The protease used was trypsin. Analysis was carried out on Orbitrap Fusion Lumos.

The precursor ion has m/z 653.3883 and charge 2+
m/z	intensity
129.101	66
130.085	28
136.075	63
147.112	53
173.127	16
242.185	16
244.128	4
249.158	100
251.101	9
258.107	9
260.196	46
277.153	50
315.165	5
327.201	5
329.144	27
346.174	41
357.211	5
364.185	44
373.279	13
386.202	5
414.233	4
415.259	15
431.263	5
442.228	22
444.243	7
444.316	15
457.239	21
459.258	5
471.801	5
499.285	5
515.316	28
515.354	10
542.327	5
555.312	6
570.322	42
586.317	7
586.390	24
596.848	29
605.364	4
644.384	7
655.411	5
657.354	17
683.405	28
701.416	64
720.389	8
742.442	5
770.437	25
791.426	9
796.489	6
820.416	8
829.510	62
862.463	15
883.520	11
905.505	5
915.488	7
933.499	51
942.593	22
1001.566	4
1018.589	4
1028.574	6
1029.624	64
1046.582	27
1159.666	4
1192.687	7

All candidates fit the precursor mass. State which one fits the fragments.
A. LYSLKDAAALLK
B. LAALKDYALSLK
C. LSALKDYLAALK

A, sequence LYSLKDAAALLK.

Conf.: very high
Peak identities: 129.101 (y(1)-H2O), 130.085 (y(1)-NH3), 136.075 (immonium Y), 147.112 (y(1)), 242.185 (y(2)-H2O), 244.128 (internal KD), 249.158 (a(2)), 251.101 (internal YS), 258.107 (internal DAA), 260.196 (y(2)), 277.153 (b(2)), 315.165 (internal KDA), 327.201 (internal AAAL), 329.144 (internal DAAA), 346.174 (b(3)-H2O), 357.211 (internal LKD), 364.185 (b(3)), 373.279 (y(3)), 386.202 (internal KDAA), 415.259 (y(8)^2), 444.243 (internal SLKD), 444.316 (y(4)), 459.258 (b(4)-H2O), 471.801 (y(9)^2), 515.316 (y(10)^2), 515.354 (y(5)), 586.390 (y(6)), 596.848 (y(11)^2), 605.364 (b(5)), 644.384 (prec-H2O^2), 683.405 (y(7)-H2O), 701.416 (y(7)), 720.389 (b(6)), 791.426 (b(7)), 829.510 (y(8)), 862.463 (b(8)), 905.505 (a(9)), 915.488 (b(9)-H2O), 933.499 (b(9)), 942.593 (y(9)), 1018.589 (a(10)), 1028.574 (b(10)-H2O), 1029.624 (y(10)), 1046.582 (b(10)), 1159.666 (b(11)), 1192.687 (y(11))